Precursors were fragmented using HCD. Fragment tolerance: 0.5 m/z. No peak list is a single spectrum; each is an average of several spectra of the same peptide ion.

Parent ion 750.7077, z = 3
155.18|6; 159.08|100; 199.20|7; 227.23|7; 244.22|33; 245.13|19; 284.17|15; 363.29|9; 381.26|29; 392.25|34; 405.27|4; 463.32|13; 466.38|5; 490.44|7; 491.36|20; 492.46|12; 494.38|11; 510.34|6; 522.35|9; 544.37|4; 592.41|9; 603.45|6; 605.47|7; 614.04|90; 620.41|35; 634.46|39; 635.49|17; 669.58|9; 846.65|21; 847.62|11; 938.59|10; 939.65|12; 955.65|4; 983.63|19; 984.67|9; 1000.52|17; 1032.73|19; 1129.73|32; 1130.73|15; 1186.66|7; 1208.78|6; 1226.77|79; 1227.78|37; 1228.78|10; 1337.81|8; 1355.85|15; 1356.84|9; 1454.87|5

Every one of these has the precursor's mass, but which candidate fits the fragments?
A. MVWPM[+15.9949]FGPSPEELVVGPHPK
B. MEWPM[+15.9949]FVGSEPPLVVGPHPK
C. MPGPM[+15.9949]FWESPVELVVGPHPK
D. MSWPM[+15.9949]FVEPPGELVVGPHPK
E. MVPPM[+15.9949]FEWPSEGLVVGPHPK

D: MSWPM[+15.9949]FVEPPGELVVGPHPK.

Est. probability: 0.90
Assigned peaks: 244.22 (y(2)), 381.26 (y(3)), 634.46 (y(6)), 846.65 (y(8)), 1032.73 (y(10)), 1129.73 (y(11)), 1226.77 (y(12)), 614.04 (y(12)^2), 1355.85 (y(13)), 1454.87 (y(14)), 405.27 (b(3)), 227.23 (y(2)-NH3), 363.29 (y(3)-H2O), 1208.78 (y(12)-H2O), 1337.81 (y(13)-H2O), 669.58 (y(13)-H2O^2), 159.08 (Imm-W), 635.49 (y(6) 13C), 847.62 (y(8) 13C), 1130.73 (y(11) 13C), 1227.78 (y(12) 13C), 1356.84 (y(13) 13C)